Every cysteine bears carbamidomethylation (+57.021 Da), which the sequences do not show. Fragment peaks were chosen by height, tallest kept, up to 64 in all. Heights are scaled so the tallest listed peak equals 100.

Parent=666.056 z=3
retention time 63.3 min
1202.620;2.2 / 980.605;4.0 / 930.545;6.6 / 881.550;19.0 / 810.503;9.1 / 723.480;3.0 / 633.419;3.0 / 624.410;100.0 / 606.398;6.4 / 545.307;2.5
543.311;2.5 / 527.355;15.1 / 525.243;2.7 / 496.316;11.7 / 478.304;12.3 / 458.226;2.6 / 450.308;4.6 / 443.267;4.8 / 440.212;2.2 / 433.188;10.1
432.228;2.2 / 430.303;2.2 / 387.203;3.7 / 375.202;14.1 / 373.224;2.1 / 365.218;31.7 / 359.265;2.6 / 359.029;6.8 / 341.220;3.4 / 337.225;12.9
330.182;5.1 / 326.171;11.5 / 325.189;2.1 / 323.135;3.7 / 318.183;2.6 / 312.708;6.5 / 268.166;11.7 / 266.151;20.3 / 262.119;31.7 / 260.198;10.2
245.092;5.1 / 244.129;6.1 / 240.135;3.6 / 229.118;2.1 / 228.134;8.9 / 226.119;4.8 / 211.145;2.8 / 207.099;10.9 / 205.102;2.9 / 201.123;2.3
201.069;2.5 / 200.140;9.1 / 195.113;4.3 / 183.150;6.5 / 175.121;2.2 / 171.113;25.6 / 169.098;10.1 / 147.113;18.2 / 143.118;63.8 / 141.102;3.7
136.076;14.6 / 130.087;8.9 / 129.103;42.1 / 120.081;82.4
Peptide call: AVFNLLDDKVASVPPAVLK
Conf.: 0.99
Modified residues: none
Calculated monoisotopic mass: 1995.1405 Da
Share of listed intensity explained: 79%
Cleavages seen: 14 of 18
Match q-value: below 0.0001
From protein: Uncharacterized protein (FUT82_10540, A0A0B7GX27)
Fragment assignments: 147.113 y1 +K; 260.198 y2 +L; 359.265 y3 +V; 430.303 y4 +A; 527.355 y5 +P; 624.410 y6 +P; 312.708 y6++; 723.480 y7 +V; 810.503 y8 +S; 881.550 y9 +A; 980.605 y10 +V; 171.113 b2 +AV; 318.183 b3 +F; 432.228 b4 +N; 545.307 b5 +L; 129.103 y1-H2O; 130.087 y1-NH3; 143.118 a2; 141.102 internal PA-CO; 169.098 internal PA; 195.113 internal PP; 200.140 internal NL-CO; 201.123 internal LD-CO; 228.134 internal NL; 229.118 internal LD; 244.129 internal DK; 262.119 internal FN; 266.151 internal PPA; 268.166 internal PAV; 341.220 internal NLL; 365.218 internal VPPA; 375.202 internal FNL; 458.226 internal DDKV; 478.304 internal PPAVL; 120.081 immonium F

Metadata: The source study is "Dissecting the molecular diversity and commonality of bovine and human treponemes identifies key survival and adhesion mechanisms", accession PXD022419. The sample: material: cell pellet. The digestion used trypsin. Mass spectrometer: Q Exactive.